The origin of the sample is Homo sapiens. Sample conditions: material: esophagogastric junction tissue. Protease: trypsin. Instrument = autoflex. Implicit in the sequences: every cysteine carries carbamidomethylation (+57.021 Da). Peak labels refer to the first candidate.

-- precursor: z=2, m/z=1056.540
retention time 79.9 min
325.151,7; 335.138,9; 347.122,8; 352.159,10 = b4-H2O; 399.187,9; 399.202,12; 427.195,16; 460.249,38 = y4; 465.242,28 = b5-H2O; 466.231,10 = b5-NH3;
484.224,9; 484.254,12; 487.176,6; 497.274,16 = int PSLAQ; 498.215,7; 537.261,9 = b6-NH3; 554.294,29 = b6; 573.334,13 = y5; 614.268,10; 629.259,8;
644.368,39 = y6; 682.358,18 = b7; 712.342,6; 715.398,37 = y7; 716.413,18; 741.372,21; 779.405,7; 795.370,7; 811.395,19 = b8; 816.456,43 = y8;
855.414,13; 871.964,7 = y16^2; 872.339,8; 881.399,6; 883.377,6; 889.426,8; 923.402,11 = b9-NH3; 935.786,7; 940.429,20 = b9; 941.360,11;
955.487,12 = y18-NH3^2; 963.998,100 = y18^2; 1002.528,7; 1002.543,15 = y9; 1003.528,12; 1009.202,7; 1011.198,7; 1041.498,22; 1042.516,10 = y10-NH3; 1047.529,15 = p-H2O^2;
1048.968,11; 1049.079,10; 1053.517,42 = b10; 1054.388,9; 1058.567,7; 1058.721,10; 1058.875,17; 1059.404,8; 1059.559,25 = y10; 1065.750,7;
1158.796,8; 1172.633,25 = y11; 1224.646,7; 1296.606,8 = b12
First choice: ANPSLAQEELGWTAALGLDR [0.99]
PTMs: none | Monoisotopic mass: 2111.0647 Da | Matched intensity: 61% | Residues the ladder does not order: A1-N2, P3-S4, L5-A6, G17-R20